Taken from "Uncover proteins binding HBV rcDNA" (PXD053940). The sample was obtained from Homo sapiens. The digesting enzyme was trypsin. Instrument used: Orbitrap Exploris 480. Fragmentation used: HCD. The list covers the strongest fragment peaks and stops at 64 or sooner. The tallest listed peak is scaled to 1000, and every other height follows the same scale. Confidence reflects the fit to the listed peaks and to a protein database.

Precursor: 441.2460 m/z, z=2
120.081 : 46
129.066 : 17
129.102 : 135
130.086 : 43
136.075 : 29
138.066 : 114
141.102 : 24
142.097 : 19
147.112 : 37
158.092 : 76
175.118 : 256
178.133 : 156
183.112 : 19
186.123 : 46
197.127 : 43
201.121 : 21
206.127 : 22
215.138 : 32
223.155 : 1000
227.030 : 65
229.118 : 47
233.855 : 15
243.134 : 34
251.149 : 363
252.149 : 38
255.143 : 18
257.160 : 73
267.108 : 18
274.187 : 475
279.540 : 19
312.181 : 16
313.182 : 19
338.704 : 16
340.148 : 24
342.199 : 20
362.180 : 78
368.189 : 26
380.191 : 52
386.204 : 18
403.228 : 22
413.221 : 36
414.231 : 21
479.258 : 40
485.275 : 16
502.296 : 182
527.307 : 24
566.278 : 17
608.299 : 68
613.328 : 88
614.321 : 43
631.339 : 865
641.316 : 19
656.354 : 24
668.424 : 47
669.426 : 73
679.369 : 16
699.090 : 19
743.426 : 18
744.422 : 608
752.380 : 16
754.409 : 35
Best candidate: HIEVEVR
ID confidence: firm, 99%
PTMs: none; Formula: C38H64N12O12; Calculated monoisotopic mass: 880.4767 Da; Mass error: +0.9 ppm; Share of listed intensity explained: 76%; Bonds covered: 6 of 6; Species: Homo sapiens; Measured neutral mass: 880.477 Da; Residues the ladder does not order: none
Labelled peaks:
120.081 : 46 <?>
129.066 : 17 <?>
129.102 : 135 <?>
130.086 : 43 <?>
136.075 : 29 <?>
138.066 : 114 <?>
141.102 : 24 <?>
142.097 : 19 <?>
147.112 : 37 <?>
158.092 : 76 <y1-17>
175.118 : 256 <y1>
178.133 : 156 <?>
183.112 : 19 <?>
186.123 : 46 <?>
197.127 : 43 <?>
201.121 : 21 <int(EV-28)>
206.127 : 22 <?>
215.138 : 32 <int(IE-28)>
223.155 : 1000 <a2>
227.030 : 65 <?>
229.118 : 47 <int(EV)>
233.855 : 15 <?>
243.134 : 34 <int(IE)>
251.149 : 363 <b2>
252.149 : 38 <?>
255.143 : 18 <?>
257.160 : 73 <y2-17>
267.108 : 18 <?>
274.187 : 475 <y2>
279.540 : 19 <?>
312.181 : 16 <?>
313.182 : 19 <?>
338.704 : 16 <?>
340.148 : 24 <?>
342.199 : 20 <int(IEV)>
362.180 : 78 <b3-18>
368.189 : 26 <?>
380.191 : 52 <b3>
386.204 : 18 <y3-17>
403.228 : 22 <y3>
413.221 : 36 <?>
414.231 : 21 <?>
479.258 : 40 <b4>
485.275 : 16 <y4-17>
502.296 : 182 <y4>
527.307 : 24 <?>
566.278 : 17 <?>
608.299 : 68 <b5>
613.328 : 88 <y5-18>
614.321 : 43 <?>
631.339 : 865 <y5>
641.316 : 19 <?>
656.354 : 24 <?>
668.424 : 47 <?>
669.426 : 73 <?>
679.369 : 16 <?>
699.090 : 19 <?>
743.426 : 18 <?>
744.422 : 608 <y6>
752.380 : 16 <?>
754.409 : 35 <?>